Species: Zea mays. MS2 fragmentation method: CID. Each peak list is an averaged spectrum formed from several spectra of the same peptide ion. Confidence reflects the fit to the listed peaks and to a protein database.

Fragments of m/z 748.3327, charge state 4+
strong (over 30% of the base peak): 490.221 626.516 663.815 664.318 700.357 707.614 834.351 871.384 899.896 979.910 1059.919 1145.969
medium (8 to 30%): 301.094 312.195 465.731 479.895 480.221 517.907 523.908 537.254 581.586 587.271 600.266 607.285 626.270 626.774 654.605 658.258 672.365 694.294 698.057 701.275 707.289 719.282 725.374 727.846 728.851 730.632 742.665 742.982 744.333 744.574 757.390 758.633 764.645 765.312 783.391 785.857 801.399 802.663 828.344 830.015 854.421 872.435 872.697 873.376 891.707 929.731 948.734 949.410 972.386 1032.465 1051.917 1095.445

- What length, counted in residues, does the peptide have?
  Peptide length = 26 residues.

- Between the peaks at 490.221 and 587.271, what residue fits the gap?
  It works out to 97.050, which fits proline (P) (residue mass 97.053).

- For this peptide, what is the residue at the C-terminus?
  Arginine (R).

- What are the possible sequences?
  FGIGDPLTAC(+57.02)C(+57.02)GGDDQPYHINRPC(+57.02)NR (confident, 99%)

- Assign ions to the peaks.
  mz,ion
490.221,b5
523.908,y12 3+
587.271,b6
600.266,y15 3+
663.815,y10 2+
664.318,y10 2+ isotope
672.365,a7
700.357,b7
727.846,y11 2+
730.632,y18 3+
783.391,b8-H2O
801.399,b8
834.351,y21 3+
854.421,b9-H2O
871.384,y14 2+
872.435,b9
872.697,y22 3+
891.707,y23 3+
899.896,y15 2+
979.910,y16 2+
1032.465,b10
1059.919,y17 2+
1095.445,y18 2+
1145.969,y19 2+

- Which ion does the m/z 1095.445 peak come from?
  Peak m/z 1095.445 -> y18 2+: the last 18 residues (ACCGGDDQPYHINRPCNR), charge 2+.